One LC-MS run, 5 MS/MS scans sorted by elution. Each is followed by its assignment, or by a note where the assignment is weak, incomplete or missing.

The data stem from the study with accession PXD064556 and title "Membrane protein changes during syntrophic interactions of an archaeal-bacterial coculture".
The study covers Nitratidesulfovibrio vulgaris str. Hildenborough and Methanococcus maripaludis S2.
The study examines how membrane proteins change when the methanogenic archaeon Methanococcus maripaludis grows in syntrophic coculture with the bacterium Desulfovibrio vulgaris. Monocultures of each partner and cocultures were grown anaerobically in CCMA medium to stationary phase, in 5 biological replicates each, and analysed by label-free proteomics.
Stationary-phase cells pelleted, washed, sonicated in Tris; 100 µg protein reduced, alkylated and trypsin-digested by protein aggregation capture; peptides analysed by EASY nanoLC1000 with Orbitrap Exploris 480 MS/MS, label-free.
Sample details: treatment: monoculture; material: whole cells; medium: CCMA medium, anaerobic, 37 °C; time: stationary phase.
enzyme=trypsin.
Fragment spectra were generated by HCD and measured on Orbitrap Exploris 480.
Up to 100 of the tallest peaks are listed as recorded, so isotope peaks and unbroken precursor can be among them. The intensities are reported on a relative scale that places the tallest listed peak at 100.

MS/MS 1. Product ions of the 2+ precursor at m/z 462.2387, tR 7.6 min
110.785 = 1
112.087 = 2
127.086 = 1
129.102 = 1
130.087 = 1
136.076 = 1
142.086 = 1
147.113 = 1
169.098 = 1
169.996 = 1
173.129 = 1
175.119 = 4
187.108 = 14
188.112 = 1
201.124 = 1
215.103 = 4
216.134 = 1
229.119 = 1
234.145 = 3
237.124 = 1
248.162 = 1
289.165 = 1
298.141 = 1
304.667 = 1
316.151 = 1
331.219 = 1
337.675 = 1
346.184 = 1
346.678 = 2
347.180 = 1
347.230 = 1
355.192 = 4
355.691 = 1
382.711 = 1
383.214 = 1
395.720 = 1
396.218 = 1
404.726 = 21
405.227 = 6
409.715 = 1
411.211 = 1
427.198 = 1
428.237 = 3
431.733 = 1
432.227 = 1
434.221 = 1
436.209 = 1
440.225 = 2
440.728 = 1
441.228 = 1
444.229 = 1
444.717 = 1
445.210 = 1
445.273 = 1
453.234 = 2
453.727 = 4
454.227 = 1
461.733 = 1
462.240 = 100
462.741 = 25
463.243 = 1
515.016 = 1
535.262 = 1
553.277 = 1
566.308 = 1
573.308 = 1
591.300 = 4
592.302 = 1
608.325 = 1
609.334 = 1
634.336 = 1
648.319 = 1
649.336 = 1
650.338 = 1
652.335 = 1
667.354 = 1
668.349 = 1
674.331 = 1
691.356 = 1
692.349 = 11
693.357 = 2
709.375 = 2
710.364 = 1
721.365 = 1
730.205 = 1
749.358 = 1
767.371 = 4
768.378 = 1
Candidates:
#1 DVTYNRR (75%)
Precursor neutral mass: 922.463 Da
Assignments:
mz,ion
175.119,y1
331.219,y2
608.325,y4
304.667,y4²⁺
709.375,y5
355.192,y5²⁺
404.726,y6²⁺
215.103,b2
316.151,b3
749.358,b6
428.237,y3-NH3
591.300,y4-NH3
692.349,y5-NH3
346.184,y5-H2O²⁺
346.678,y5-NH3²⁺
395.720,y6-H2O²⁺
298.141,b3-H2O
187.108,a2
721.365,a6
453.234,prec-H2O²⁺
453.727,prec-NH3²⁺
462.240,prec²⁺
173.129,int(VT-CO)
201.124,int(VT)
535.262,int(TYNR)
112.087,imm(R-NH3)
136.076,imm(Y)
188.112,a2 iso1
347.180,y5-NH3²⁺ iso1
355.691,y5²⁺ iso1
396.218,y6-H2O²⁺ iso1
405.227,y6²⁺ iso1
454.227,prec-NH3²⁺ iso1
462.741,prec²⁺ iso1
463.243,prec²⁺ iso2
592.302,y4-NH3 iso1
609.334,y4 iso1
693.357,y5-NH3 iso1

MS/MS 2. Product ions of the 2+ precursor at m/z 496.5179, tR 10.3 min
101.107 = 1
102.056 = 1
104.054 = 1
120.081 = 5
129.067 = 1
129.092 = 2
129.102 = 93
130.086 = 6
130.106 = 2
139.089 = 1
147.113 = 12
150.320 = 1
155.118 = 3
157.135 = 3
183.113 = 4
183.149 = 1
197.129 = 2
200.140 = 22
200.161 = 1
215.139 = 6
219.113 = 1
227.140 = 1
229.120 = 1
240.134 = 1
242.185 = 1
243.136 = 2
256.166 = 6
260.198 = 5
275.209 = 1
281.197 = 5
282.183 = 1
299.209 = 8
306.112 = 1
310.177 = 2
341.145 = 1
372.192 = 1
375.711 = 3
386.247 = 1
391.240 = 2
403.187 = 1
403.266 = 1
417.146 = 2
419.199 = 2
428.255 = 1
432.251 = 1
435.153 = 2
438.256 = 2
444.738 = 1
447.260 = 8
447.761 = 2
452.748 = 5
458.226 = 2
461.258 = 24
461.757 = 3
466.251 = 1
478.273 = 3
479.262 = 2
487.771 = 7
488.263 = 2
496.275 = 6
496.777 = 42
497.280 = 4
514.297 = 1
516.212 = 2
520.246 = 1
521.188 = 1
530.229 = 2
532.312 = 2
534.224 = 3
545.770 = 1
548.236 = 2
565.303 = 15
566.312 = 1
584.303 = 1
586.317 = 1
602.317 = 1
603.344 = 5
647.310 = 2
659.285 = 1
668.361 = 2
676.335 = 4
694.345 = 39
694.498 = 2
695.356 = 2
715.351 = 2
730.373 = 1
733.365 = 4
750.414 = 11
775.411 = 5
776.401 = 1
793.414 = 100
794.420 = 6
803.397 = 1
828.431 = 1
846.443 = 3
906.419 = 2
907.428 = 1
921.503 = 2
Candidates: none found
Precursor neutral mass: 991.021 Da
Several fragments fit a peptide of similar m/z: AKVESSMLK, 2+, precursor 496.78. Ions: y1 147.113, b2 200.140, y2 260.198, b3 299.209, y3 391.240, y4 478.273, y5 565.303, b6 602.317, y6 694.345, y7 793.414, b8 846.443, y8 921.503

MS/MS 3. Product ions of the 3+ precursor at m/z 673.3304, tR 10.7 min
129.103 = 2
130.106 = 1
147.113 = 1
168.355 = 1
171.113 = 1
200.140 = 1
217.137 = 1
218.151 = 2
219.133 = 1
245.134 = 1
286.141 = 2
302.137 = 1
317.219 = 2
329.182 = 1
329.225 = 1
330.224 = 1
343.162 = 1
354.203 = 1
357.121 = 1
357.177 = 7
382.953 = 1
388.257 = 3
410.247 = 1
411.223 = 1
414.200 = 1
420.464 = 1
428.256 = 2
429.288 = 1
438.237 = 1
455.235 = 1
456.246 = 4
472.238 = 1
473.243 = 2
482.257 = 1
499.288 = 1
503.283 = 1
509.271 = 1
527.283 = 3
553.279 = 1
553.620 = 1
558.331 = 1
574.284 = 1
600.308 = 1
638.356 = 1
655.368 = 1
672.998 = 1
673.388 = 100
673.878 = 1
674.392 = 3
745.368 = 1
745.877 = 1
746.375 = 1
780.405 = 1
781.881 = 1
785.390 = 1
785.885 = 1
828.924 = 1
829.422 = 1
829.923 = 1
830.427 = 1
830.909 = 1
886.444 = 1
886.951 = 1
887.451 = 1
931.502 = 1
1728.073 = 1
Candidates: not identified
Precursor neutral mass: 2016.969 Da

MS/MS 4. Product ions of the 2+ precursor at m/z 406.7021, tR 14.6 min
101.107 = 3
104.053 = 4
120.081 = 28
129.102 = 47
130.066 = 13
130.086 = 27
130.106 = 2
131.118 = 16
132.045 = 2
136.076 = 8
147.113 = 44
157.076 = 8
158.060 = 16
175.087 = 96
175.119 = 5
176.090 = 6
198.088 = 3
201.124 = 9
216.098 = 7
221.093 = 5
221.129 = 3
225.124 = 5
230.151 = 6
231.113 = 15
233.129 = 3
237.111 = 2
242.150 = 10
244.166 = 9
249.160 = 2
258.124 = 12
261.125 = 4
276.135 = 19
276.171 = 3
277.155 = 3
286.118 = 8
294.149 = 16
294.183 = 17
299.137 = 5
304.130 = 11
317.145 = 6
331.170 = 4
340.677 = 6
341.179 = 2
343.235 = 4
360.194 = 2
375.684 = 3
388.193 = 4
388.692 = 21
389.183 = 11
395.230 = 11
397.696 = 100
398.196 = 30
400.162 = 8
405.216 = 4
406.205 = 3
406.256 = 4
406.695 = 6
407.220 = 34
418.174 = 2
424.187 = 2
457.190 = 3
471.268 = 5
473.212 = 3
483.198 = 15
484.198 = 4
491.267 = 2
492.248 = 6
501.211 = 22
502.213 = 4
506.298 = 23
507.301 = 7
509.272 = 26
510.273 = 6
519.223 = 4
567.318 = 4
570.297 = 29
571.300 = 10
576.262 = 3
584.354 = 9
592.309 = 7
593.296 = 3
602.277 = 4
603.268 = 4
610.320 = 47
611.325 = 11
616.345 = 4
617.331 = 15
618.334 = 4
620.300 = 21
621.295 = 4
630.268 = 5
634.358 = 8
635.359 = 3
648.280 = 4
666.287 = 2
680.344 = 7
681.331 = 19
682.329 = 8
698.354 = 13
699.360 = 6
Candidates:
#1 MASQTFK (45%)
Precursor neutral mass: 811.390 Da
Assignments:
mz,ion
147.113,y1
294.183,y2
395.230,y3
610.320,y5
418.174,b4
519.223,b5
666.287,b6
129.102,y1-H2O
130.086,y1-NH3
276.171,y2-H2O
277.155,y2-NH3
592.309,y5-H2O
593.296,y5-NH3
400.162,b4-H2O
501.211,b5-H2O
648.280,b6-H2O
175.087,a2
397.696,prec-H2O²⁺
198.088,int(SQ-H2O)
216.098,int(SQ)
299.137,int(SQT-H2O)
317.145,int(SQT)
101.107,imm(K)
104.053,imm(M)
120.081,imm(F)
130.106,y1-H2O iso1
176.090,a2 iso1
398.196,prec-H2O²⁺ iso1
502.213,b5-H2O iso1
611.325,y5 iso1

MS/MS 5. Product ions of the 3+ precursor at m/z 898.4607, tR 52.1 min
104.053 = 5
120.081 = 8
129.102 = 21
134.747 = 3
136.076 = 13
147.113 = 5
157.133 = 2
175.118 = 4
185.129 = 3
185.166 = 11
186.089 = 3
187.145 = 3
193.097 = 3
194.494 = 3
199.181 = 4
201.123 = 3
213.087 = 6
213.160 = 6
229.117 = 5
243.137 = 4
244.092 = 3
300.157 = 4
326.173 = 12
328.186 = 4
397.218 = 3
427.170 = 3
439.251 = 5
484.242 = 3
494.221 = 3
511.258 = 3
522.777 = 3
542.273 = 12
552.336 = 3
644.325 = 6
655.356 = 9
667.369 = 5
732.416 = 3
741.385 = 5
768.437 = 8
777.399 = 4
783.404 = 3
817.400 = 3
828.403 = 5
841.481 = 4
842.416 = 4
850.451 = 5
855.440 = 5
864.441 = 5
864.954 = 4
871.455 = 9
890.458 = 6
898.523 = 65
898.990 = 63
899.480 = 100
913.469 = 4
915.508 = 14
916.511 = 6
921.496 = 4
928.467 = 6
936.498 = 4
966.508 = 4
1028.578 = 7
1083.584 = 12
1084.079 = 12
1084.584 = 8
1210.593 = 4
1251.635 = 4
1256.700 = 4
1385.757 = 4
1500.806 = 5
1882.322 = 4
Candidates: unidentified
Precursor neutral mass: 2692.360 Da
Several fragments fit a peptide of similar m/z: VLDSNPDIIIDDGADLIFLIHTER, 3+, precursor 898.80. Ions: y1 175.118, b2 213.160, b3 328.186, y5 655.356, y6 768.437, y7 915.508, y10 1256.700